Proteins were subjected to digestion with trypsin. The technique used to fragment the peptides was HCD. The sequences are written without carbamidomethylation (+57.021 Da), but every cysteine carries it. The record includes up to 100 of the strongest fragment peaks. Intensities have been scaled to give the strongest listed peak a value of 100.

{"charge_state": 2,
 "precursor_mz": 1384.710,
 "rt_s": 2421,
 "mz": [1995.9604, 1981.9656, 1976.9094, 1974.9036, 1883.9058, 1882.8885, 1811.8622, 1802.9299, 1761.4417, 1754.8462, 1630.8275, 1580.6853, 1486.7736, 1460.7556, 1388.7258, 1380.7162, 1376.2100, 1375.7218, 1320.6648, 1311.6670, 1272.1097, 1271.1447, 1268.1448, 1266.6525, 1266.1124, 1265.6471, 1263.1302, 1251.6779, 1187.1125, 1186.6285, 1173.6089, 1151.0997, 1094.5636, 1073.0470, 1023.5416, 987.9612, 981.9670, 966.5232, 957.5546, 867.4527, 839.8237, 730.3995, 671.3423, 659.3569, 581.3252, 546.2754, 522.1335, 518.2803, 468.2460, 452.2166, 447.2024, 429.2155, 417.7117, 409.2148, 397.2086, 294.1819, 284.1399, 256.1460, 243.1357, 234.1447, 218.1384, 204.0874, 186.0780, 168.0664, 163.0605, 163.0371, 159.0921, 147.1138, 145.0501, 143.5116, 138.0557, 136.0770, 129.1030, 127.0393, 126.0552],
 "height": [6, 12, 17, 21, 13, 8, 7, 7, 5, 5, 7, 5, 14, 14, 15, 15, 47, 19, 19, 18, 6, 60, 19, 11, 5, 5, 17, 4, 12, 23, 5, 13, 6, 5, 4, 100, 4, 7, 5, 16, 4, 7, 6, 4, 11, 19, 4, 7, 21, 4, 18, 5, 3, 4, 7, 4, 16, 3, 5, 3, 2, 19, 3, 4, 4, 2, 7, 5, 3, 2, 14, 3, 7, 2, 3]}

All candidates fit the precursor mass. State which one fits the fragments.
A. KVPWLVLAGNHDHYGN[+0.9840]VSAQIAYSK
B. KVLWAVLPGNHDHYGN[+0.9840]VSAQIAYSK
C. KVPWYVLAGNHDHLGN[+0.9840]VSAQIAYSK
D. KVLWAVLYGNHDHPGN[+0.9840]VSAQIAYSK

KVPWYVLAGNHDHLGN[+0.9840]VSAQIAYSK, candidate C.

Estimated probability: 99%
Assigned peaks:
ion	m/z
y1-H2O	129.1030
immonium Y	136.0770
y1	147.1138
immonium W	159.0921
y2	234.1447
internal PW-CO	256.1460
internal PW	284.1399
y3	397.2086
internal PWY	447.2024
y4	468.2460
internal VPWY	546.2754
y5	581.3252
internal PWYVL	659.3569
y8	867.4527
b8	957.5546
y9	966.5232
b20(2+)	1094.5636
b21(2+)	1151.0997
b22(2+)	1186.6285
y12	1251.6779
b23(2+)	1268.1448
y23(2+)	1271.1447
b24(2+)	1311.6670
y24(2+)	1320.6648
parent-H2O(2+)	1375.7218
parent-NH3(2+)	1376.2100
b12	1380.7162
y13	1388.7258
b14	1630.8275
y16	1754.8462
b16	1802.9299
y17	1811.8622
y18	1882.8885
y18+i	1883.9058
y19	1995.9604